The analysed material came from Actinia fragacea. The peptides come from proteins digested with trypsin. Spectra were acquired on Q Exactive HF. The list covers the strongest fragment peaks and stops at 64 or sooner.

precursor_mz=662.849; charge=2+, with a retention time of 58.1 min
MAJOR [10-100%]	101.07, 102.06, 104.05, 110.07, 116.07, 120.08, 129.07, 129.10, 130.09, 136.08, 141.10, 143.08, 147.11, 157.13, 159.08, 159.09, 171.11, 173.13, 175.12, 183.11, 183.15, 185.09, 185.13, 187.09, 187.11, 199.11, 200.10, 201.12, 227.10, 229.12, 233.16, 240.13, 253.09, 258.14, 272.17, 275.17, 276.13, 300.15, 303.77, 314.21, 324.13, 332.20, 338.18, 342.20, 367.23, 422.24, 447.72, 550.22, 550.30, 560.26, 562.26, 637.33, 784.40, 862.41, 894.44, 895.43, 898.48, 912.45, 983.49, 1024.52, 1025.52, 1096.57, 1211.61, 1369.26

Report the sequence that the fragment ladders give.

The neutral mass calculated from the precursor m/z 662.849 and charge 2+ is 1323.683 Da.

y ions, from the C-terminus, starting at water plus a proton (19.018):
y1 147.11: +128.09 = K
y2 275.17: +128.06 = Q
y3 422.24: +147.07 = F
y4 550.30: +128.06 = Q
y5 637.33: +87.03 = S
y6 784.40: +147.07 = F
y7 912.45: +128.05 = Q
y8 983.49: +71.04 = A
y9 1096.57: +113.08 = L/I
y10 1211.61: +115.04 = D
MH+ minus the last y ion: 113.08 = L/I

b ions in order from the N-terminus, measured from a proton (1.007):
b2 229.12: +228.11 = a gap that fits D + L/I, or E + V, or M + P (order open)
b3 342.20: +113.08 = L/I

Answer: the peptide is LDLAQFSQFQK, with calculated mass 1323.682 Da. The ladders do not distinguish L from I.

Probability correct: 99%
Marked peaks: 101.07 (imm. Q), 120.08 (imm. F), 129.10 (y_1-H2O), 130.09 (y_1-NH3), 147.11 (y_1), 157.13 (LA-CO internal), 185.13 (LA internal), 200.10 (AQ internal), 201.12 (a_2), 229.12 (b_2), 258.14 (y_2-NH3), 275.17 (y_2), 276.13 (QF internal), 300.15 (DLA internal), 314.21 (a_3), 342.20 (b_3), 422.24 (y_3), 447.72 (y_7-H2O^2), 550.30 (y_4), 637.33 (y_5), 784.40 (y_6), 894.44 (y_7-H2O), 895.43 (y_7-NH3), 912.45 (y_7), 983.49 (y_8), 1096.57 (y_9), 1211.61 (y_10)